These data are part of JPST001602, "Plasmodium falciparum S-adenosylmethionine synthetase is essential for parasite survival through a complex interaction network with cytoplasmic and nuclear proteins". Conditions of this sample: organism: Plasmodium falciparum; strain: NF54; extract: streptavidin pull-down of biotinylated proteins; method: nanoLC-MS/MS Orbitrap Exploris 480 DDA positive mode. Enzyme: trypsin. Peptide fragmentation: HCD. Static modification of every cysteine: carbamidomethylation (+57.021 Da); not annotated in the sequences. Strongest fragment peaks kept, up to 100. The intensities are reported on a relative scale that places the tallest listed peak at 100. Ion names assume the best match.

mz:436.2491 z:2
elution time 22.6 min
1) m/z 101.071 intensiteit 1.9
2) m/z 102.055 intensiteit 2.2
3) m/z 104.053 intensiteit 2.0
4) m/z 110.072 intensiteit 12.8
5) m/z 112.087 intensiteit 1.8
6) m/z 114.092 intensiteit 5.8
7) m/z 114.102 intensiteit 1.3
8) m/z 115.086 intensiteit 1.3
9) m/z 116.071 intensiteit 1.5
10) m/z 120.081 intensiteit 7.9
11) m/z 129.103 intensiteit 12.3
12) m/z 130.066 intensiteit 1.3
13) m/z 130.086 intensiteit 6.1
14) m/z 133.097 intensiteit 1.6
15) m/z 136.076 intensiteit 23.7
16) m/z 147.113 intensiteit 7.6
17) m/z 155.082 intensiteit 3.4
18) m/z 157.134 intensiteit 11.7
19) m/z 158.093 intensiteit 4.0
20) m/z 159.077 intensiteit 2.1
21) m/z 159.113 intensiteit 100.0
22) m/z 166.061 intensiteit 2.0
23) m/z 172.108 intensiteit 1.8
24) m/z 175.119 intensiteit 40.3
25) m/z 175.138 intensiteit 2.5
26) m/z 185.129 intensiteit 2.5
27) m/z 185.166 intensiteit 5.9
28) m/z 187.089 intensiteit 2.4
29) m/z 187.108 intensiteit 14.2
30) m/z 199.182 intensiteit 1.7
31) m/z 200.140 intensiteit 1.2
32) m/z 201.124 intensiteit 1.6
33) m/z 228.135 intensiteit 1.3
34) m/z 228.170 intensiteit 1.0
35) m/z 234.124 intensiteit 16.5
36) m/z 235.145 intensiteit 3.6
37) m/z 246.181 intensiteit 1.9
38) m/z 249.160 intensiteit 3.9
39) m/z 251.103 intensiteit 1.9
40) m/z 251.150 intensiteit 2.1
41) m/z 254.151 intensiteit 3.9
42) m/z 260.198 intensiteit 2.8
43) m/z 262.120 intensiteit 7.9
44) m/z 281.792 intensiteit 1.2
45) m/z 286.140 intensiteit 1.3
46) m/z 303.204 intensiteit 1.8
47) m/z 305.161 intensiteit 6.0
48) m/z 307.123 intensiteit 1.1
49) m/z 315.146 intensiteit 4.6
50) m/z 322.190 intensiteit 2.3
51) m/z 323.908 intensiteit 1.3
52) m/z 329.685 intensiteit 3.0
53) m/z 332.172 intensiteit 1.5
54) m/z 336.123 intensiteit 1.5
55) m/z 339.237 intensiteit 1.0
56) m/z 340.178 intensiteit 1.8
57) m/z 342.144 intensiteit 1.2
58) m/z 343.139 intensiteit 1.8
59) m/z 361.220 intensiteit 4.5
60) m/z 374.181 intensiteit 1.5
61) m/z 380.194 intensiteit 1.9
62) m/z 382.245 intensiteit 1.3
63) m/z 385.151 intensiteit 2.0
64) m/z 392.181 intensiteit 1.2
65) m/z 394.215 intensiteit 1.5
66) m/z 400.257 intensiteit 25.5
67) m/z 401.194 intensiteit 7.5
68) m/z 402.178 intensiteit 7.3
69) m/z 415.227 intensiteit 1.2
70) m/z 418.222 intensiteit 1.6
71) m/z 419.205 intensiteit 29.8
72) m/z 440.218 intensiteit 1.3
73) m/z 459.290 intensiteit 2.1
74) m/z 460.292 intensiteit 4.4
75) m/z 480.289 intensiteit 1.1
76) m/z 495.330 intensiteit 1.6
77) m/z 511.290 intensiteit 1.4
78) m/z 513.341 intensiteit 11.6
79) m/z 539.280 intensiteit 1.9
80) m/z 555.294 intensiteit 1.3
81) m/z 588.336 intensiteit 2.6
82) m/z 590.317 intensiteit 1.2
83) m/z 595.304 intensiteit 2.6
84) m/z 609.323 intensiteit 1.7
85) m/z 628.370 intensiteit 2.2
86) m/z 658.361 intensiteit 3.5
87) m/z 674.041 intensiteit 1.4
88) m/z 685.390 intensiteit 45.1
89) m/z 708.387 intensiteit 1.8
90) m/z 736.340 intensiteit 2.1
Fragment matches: 147.113 [y(1)+ +K], 246.181 [y(2)+ +V], 303.204 [y(3)+ +G], 400.257 [y(4)+ +P], 513.341 [y(5)+ +L], 628.370 [y(6)+ +D], 685.390 [y(7)+ +G], 187.108 [b(2)+ +SV], 129.103 [y(1)-H2O+], 130.086 [y(1)-NH3+], 228.170 [y(2)-H2O+], 382.245 [y(4)-H2O+], 159.113 [a(2)+], 254.151 [int(PGV)], 286.140 [int(GDL)]
Interpretation: SVGDLPGVK [very strong]
Chemical formula: C38H66N10O13
Calculated mass: 870.4811 Da
Mass error: +2.9 ppm
Backbone bonds with an ion: 7 of 8
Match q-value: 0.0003
Measured neutral mass: 870.484 Da
Stretches of unproven order: S1-V2